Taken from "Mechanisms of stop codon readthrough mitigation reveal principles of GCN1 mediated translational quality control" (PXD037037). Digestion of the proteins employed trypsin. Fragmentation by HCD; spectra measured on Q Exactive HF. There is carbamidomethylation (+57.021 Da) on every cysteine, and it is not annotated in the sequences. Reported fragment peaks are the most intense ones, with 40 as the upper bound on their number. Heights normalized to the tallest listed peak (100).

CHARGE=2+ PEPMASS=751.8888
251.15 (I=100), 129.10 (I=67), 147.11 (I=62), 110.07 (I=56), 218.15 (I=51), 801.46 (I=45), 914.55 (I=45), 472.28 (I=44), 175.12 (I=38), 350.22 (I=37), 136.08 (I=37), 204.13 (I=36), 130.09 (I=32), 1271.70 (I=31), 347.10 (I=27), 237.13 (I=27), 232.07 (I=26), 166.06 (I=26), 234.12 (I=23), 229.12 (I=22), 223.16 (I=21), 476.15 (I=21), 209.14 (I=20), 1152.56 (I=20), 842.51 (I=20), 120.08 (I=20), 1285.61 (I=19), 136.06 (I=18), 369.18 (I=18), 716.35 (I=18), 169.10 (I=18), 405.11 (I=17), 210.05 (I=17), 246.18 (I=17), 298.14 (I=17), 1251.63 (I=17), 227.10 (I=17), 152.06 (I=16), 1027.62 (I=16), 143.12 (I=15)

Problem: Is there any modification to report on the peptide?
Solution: No, none.

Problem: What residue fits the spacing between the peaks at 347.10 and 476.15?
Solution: The distance between the peaks is 129.05, which fits the residue mass of glutamate (E), 129.04.

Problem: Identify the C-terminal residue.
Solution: Lysine, written K.

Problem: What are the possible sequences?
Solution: ACDELLAQRVEAK
Confidence: 0.99

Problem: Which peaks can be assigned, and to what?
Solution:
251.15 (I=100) ?, 129.10 (I=67) y1-H2O, 147.11 (I=62) y1, 110.07 (I=56) ?, 218.15 (I=51) y2, 801.46 (I=45) y7, 914.55 (I=45) y8, 472.28 (I=44) ?, 175.12 (I=38) ?, 350.22 (I=37) ?, 136.08 (I=37) ?, 204.13 (I=36) ?, 130.09 (I=32) y1-NH3, 1271.70 (I=31) y11, 347.10 (I=27) b3, 237.13 (I=27) ?, 232.07 (I=26) b2, 166.06 (I=26) ?, 234.12 (I=23) ?, 229.12 (I=22) ?, 223.16 (I=21) ?, 476.15 (I=21) b4, 209.14 (I=20) ?, 1152.56 (I=20) ?, 842.51 (I=20) ?, 120.08 (I=20) ?, 1285.61 (I=19) b11, 136.06 (I=18) ?, 369.18 (I=18) ?, 716.35 (I=18) ?, 169.10 (I=18) ?, 405.11 (I=17) int. CDE, 210.05 (I=17) ?, 246.18 (I=17) ?, 298.14 (I=17) ?, 1251.63 (I=17) ?, 227.10 (I=17) ?, 152.06 (I=16) ?, 1027.62 (I=16) y9, 143.12 (I=15) ?